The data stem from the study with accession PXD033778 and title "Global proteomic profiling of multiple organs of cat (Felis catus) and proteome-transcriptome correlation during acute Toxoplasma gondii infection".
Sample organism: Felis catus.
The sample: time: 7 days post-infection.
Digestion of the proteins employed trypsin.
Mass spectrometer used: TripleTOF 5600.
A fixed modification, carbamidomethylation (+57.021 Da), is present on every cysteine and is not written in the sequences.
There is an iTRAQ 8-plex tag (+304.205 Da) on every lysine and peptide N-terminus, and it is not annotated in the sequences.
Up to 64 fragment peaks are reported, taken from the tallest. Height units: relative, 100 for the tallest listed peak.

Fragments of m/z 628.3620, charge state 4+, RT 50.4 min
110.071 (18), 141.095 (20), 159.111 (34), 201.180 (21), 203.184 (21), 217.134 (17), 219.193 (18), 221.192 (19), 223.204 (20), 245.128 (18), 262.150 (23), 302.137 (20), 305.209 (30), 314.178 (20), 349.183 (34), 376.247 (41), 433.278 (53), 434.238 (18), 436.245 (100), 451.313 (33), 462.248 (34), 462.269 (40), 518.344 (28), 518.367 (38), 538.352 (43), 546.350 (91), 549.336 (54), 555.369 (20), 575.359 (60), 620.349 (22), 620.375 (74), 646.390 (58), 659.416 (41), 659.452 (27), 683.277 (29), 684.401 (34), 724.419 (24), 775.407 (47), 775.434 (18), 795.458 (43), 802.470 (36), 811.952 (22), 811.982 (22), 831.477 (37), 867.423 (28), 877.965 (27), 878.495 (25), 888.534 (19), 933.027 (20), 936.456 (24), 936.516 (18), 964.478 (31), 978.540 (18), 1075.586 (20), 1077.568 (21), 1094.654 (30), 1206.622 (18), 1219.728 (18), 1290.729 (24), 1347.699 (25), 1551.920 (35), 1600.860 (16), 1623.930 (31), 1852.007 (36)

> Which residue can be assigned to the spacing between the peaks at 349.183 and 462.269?
A difference of 113.086 is observed; it matches leucine or isoleucine (L/I), residue mass 113.084.

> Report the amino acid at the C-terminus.
Arginine [R].

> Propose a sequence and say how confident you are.
AGLLPPGPRPGYAAIEALLSSR
Confidence in the match: very strong

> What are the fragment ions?
262.150 y2
349.183 y3
462.269 y4
575.359 y5
646.390 y6
775.434 y7
1600.860 y15
877.965 y17(2+)
1852.007 y18
376.247 b1
433.278 b2
546.350 b3
659.452 b4
1551.920 b13
811.982 b14(2+)
933.027 b16(2+)
245.128 y2-NH3
436.245 y8-NH3(2+)
518.367 a3

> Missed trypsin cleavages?
The peptide contains none.

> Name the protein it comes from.
NADPH:adrenodoxin oxidoreductase, mitochondrial (FDXR, A0ABI8AL56), residues 450 to 471.

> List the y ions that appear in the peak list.
y2, y3, y4, y5, y6, y7, y15, y17 and y18.

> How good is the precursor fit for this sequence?
Calculated m/z: 628.3654; error: -5.4 ppm.